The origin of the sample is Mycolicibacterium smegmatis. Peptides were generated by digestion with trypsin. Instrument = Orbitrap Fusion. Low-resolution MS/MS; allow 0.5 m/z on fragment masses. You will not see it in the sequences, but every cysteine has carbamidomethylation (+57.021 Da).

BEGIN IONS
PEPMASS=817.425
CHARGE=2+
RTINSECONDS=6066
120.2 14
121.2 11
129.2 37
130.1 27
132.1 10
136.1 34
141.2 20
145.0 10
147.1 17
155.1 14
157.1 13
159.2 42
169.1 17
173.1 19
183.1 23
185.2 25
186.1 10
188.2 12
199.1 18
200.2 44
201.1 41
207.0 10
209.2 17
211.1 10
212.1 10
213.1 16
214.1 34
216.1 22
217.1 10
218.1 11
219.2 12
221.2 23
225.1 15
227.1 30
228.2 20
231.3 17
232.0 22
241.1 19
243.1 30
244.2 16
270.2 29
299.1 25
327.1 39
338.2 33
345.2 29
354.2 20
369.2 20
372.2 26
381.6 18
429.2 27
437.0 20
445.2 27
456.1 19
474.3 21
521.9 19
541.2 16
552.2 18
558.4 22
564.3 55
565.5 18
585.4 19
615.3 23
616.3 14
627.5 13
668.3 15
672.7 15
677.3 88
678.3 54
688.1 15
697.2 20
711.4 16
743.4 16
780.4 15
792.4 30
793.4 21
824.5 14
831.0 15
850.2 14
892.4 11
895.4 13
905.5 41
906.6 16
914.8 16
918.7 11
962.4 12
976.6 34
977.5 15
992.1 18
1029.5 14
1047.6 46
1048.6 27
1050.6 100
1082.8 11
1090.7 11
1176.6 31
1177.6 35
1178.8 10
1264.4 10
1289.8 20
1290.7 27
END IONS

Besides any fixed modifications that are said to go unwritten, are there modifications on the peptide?
Nope.

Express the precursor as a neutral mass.
First m/z − 1.00728, then × 2: 1632.835 Da.

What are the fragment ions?
338.2 is y2, 564.3 is y4, 677.3 is y5, 792.4 is y6, 905.5 is y7, 976.6 is y8, 1047.6 is y9, 1176.6 is y10, 1289.8 is y11, 145.0 is b2, 232.0 is b3, 345.2 is b4, 157.1 is y1-H2O, 214.1 is b3-H2O, 327.1 is b4-H2O, 711.4 is b8-H2O, 824.5 is b9-H2O, 136.1 is imm. Y, 565.5 is y4 isotope, 906.6 is y7 isotope, 977.5 is y8 isotope, 1048.6 is y9 isotope

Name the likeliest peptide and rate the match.
* GSSILEAALDLPEYR (near certain)

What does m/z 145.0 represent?
The peak at m/z 145.0 comes from b2, that is, the first 2 residues (GS), charge 1+.

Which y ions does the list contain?
y2, y4, y5, y6, y7, y8, y9, y10 and y11.